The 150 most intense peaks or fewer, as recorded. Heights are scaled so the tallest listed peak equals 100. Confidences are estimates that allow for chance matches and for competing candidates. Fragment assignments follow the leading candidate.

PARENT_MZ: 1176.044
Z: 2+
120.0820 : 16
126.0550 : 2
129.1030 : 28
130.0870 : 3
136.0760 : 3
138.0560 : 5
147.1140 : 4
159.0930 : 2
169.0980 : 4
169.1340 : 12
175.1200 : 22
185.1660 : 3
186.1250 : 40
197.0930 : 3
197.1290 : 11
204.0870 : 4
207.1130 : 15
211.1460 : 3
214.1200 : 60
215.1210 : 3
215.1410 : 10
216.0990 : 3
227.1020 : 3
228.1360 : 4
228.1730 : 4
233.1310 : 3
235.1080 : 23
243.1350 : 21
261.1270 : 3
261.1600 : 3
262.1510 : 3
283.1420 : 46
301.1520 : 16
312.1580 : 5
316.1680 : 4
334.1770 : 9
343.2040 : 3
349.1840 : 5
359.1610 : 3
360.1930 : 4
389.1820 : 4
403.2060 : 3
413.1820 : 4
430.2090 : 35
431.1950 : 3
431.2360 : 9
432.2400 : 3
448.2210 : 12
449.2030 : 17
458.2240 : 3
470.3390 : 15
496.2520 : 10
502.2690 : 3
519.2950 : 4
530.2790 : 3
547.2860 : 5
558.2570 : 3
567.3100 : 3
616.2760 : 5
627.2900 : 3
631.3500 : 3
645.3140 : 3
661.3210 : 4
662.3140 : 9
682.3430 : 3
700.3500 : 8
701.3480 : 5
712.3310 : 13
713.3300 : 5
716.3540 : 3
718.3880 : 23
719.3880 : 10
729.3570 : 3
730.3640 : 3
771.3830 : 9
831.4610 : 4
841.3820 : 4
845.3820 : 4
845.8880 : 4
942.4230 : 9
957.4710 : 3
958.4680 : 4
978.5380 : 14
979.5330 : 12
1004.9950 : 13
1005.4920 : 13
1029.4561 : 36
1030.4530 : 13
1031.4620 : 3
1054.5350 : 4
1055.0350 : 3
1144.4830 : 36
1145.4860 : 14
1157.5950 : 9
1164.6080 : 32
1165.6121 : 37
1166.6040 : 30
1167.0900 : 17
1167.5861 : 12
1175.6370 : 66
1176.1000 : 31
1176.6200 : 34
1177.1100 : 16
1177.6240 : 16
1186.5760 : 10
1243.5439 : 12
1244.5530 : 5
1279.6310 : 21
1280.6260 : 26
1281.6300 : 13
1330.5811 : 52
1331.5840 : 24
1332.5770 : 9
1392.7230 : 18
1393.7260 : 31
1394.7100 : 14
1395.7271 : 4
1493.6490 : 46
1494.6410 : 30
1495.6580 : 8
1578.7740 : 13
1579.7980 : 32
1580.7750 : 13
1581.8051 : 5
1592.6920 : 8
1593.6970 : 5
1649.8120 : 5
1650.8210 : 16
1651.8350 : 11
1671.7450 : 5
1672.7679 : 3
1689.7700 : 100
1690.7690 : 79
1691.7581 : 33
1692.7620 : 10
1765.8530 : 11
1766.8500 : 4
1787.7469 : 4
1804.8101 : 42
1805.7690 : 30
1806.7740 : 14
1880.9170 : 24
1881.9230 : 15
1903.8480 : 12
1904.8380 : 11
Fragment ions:
120.0820	F immonium
136.0760	Y immonium
169.1340	int(PV-CO)
175.1200	y(1)+
186.1250	a(2)+
197.0930	b(2)-NH3+
197.1290	int(PV)
207.1130	int(SF-CO)
214.1200	b(2)+
215.1210	b(2)+ isotope
235.1080	int(SF)
262.1510	y(2)+
283.1420	b(3)-H2O+
301.1520	b(3)+
312.1580	int(VDP)
316.1680	int(VSF-H2O)
334.1770	int(VSF)
349.1840	y(3)+
360.1930	int(PVY)
430.2090	b(4)-H2O+
431.1950	b(4)-NH3+
448.2210	b(4)+
449.2030	int(SFVD)
496.2520	y(4)+
519.2950	a(5)+
547.2860	b(5)+
661.3210	int(PVYSVD)
662.3140	b(6)+
712.3310	y(6)+
713.3300	y(6)+ isotope
841.3820	y(7)+
845.3820	y(15)++
845.8880	y(15)++ isotope
942.4230	y(8)+
1029.4561	y(9)+
1030.4530	y(9)+ isotope
1031.4620	y(9)+ 2nd isotope
1144.4830	y(10)+
1145.4860	y(10)+ isotope
1243.5439	y(11)+
1244.5530	y(11)+ isotope
1330.5811	y(12)+
1331.5840	y(12)+ isotope
1332.5770	y(12)+ 2nd isotope
1493.6490	y(13)+
1494.6410	y(13)+ isotope
1592.6920	y(14)+
1593.6970	y(14)+ isotope
1671.7450	y(15)-H2O+
1689.7700	y(15)+
1690.7690	y(15)+ isotope
1691.7581	y(15)+ 2nd isotope
1692.7620	y(15)+ 3rd isotope
1787.7469	y(16)-NH3+
1804.8101	y(16)+
1903.8480	y(17)+
1904.8380	y(17)+ isotope
First choice: NVSFVDPVYSVDSTESEFSSR
Probability: 99%
Competing matches: none in contention
Intensity explained: 52%; Bond coverage: 18 of 20; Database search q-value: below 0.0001; Stretches of unproven order: N1-V2, S16-E17

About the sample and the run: The specimen is from Arabidopsis thaliana. Sample details: strain: Col-0; genotype: wild type; material: seedlings (cotyledons); treatment: lincomycin; time: 6 days after sowing; extract: soluble protein fraction. Proteolysis: trypsin. Acquisition instrument: Q Exactive.